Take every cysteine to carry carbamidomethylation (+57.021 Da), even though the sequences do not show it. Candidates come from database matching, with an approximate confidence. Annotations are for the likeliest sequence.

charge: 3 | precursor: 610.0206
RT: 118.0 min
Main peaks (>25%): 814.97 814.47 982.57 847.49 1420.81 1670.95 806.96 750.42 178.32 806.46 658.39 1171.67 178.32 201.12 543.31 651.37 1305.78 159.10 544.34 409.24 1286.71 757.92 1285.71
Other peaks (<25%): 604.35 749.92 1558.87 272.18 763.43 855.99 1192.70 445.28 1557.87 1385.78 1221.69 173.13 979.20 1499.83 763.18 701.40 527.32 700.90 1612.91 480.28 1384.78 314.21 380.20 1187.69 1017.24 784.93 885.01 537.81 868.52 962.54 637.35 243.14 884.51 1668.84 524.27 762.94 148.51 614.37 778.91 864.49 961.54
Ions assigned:
159.10	z1
173.13	a2
201.12	b2
272.18	z2
314.21	b3
409.24	z3
445.28	c4
524.27	z4
527.32	b5
537.81	y9 2+
543.31	y14 3+
544.34	c5
604.35	parent-NH3 3+
637.35	z5
651.37	y11 2+
658.39	c6
700.90	y12 2+
701.40	y12 2+ isotope
749.92	z13 2+
750.42	y6
757.92	y13 2+
806.46	z14 2+
806.96	z14 2+ isotope
814.47	y14 2+
814.97	y14 2+ isotope
847.49	z7
855.99	z15 2+
868.52	c8
961.54	z8
962.54	z8+H
982.57	c9
1171.67	z10
1187.69	y10
1192.70	c11
1285.71	z11
1286.71	z11+H
1305.78	c12
1384.78	z12
1385.78	b13-H2O
1420.81	c13
1499.83	z13+H
1557.87	c14
1558.87	c14 isotope
1612.91	z14+H
1670.95	c15
Peptide candidates:
1. TVLNVNIPNLPIDHIR	50%
2. TVLNVNIPNLPLDHIR	50%

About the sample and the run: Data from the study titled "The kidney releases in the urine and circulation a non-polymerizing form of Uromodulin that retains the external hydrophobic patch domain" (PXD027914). Sample conditions: organism: Homo sapiens; method: Orbitrap Fusion Lumos, trypsin digest, EThcD. Digestion enzyme: trypsin. Acquired with EThcD fragmentation.